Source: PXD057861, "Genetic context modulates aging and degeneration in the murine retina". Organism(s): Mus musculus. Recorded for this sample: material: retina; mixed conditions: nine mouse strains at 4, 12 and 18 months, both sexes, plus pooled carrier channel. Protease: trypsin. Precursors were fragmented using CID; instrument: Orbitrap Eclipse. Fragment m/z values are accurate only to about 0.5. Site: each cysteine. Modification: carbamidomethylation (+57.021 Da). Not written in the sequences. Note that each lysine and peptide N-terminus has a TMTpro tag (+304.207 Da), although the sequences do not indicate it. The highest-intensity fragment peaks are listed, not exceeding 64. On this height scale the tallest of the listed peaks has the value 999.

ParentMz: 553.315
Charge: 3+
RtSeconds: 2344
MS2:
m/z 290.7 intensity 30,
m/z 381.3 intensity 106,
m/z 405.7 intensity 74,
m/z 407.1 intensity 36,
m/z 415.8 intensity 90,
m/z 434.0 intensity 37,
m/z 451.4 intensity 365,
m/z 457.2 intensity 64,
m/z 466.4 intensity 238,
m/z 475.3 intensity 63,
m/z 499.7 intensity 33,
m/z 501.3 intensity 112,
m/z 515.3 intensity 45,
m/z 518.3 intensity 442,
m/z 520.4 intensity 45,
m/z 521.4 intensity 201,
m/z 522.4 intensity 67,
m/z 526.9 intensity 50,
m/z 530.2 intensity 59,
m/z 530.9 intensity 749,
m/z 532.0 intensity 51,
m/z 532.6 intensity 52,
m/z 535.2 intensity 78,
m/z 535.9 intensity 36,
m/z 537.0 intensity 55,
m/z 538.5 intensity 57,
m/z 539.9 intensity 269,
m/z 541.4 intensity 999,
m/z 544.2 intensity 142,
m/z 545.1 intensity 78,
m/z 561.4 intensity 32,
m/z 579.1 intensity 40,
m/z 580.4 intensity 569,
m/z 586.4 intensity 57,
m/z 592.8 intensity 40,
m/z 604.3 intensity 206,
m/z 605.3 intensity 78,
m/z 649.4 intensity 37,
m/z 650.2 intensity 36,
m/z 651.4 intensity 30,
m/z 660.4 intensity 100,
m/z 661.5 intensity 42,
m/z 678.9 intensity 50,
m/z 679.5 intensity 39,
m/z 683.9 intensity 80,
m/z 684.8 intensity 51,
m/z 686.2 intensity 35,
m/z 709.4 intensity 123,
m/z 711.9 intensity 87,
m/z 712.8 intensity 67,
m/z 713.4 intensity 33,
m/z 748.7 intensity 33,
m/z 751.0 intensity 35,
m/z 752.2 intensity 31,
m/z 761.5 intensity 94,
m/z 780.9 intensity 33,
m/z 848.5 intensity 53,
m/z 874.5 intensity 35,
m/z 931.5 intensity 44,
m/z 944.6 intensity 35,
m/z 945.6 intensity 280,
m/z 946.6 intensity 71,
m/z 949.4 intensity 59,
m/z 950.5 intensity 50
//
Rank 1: QQVTSTEEK (confident, 99%)
Chemical formula: C58[13C]14H122N14[15N]4O25
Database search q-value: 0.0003
From protein: Rootletin (Crocc, Q8CJ40)
Location: 954-962
Measured neutral mass: 1656.923 Da
Order not fixed by the main ion series: Q1-Q2
Labelled peaks:
530.9	b7-H2O++
580.4	y2+
451.4	y1+
539.9	b7++
466.4	b6-H2O++
604.3	b8++ or y8-H2O++
544.2	b2-NH3+
709.4	y3+
381.3	b4++
660.4	b3+
761.5	b4+
415.8	b5-H2O++
848.5	b5+
931.5	b6-H2O+
661.5	b3+ isotope
561.4	b2+